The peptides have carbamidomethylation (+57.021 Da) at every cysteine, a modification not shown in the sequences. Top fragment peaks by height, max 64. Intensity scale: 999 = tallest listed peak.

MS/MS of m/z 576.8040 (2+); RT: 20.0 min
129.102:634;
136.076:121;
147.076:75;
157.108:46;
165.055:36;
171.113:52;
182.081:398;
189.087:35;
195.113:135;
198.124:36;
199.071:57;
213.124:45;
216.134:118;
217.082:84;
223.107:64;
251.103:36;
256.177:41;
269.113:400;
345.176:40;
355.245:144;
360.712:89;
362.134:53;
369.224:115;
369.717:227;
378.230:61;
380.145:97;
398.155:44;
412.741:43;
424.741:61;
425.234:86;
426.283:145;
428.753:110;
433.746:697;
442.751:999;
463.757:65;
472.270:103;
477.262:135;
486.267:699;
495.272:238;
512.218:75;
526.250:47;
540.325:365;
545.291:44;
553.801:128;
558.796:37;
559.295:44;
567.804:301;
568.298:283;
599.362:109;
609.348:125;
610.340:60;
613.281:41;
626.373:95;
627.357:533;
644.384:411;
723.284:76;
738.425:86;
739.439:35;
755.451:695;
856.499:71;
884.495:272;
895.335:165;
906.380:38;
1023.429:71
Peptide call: RVVANSKESY
ID confidence: firm
Monoisotopic mass: 1151.5935 Da
Neutral mass: 1151.593 Da
Residues the ladder does not order: R1-V2
Annotation: {"136.076": "Imm-Y", "171.113": "internal VA", "182.081": "y1", "189.087": "internal ES-28", "198.124": "internal SK-18", "199.071": "internal ES-18", "216.134": "internal SK", "217.082": "internal ES", "251.103": "y2-18", "256.177": "b2", "269.113": "y2", "345.176": "internal SKE", "355.245": "b3", "369.224": "b7-18^2+", "369.717": "b7-17^2+", "378.230": "b7^2+", "380.145": "y3-18", "398.155": "y3", "426.283": "b4", "433.746": "b8-18^2+", "442.751": "b8^2+", "477.262": "b9-18^2+", "486.267": "b9^2+", "526.250": "y4", "540.325": "b5", "567.804": "prec-18^2+", "599.362": "a6", "609.348": "b6-18", "613.281": "y5", "627.357": "b6", "738.425": "b7-17", "755.451": "b7", "856.499": "a8", "884.495": "b8"}

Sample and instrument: The material is from Homo sapiens. Recorded for this sample: strain: HEK 293T; extract: chymotrypsin digest. Proteins were subjected to digestion with chymotrypsin. Note that the data were acquired on Q Exactive with HCD fragmentation.